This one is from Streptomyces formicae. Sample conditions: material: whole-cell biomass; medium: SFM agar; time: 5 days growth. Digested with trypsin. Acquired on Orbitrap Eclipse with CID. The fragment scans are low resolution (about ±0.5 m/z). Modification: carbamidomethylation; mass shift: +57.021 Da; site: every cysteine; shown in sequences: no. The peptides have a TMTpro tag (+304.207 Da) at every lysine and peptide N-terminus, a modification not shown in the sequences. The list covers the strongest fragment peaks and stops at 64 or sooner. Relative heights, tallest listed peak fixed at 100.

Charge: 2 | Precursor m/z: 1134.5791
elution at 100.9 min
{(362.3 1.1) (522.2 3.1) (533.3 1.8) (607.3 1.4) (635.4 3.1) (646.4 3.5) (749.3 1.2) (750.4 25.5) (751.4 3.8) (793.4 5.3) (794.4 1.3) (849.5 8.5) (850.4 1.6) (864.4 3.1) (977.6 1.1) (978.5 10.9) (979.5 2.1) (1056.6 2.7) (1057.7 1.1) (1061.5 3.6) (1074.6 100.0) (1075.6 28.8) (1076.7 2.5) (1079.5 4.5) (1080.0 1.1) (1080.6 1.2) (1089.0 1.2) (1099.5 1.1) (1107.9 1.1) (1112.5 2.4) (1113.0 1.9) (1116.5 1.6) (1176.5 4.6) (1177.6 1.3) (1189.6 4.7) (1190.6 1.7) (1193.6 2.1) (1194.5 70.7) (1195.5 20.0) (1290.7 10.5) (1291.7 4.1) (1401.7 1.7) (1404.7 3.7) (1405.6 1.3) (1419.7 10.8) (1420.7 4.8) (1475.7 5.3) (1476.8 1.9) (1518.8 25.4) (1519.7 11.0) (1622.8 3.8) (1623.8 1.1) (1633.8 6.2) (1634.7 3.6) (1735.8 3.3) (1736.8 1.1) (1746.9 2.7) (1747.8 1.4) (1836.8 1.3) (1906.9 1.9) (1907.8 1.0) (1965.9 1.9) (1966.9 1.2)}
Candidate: GCLDVETDPLAFLTEAGR
Conf.: near certain, 99%
Mods: only the fixed ones
Theoretical neutral mass: 2267.1428 Da
Share of listed intensity explained: 93%
Protein match: Putative ROK-family transcriptional regulator (KY5_0858c, A0A291Q308)
Organism: Streptomyces formicae
Observed mass: 2267.144 Da
Residues the ladder does not order: G1-C2, P9-L10, T14-R18
Assignments: 522.2 = b2, 533.3 = y5, 607.3 = a3, 635.4 = b3, 646.4 = y6, 750.4 = b4, 751.4 = b4 isotope, 793.4 = y7, 794.4 = y7 isotope, 849.5 = b5, 850.4 = b5 isotope, 864.4 = y8, 978.5 = b6, 979.5 = b6 isotope, 1056.6 = y10-H2O, 1057.7 = y10-H2O isotope, 1061.5 = b7-H2O, 1074.6 = y10, 1075.6 = y10 isotope, 1079.5 = b7, 1176.5 = b8-H2O, 1177.6 = b8-H2O isotope, 1189.6 = y11, 1190.6 = y11 isotope, 1194.5 = b8, 1195.5 = b8 isotope, 1290.7 = y12, 1401.7 = y13-H2O, 1404.7 = b10, 1405.6 = b10 isotope, 1419.7 = y13, 1420.7 = y13 isotope, 1475.7 = b11, 1476.8 = b11 isotope, 1518.8 = y14, 1519.7 = y14 isotope, 1622.8 = b12, 1623.8 = b12 isotope, 1633.8 = y15, 1634.7 = y15 isotope, 1735.8 = b13, 1736.8 = b13 isotope, 1746.9 = y16, 1747.8 = y16 isotope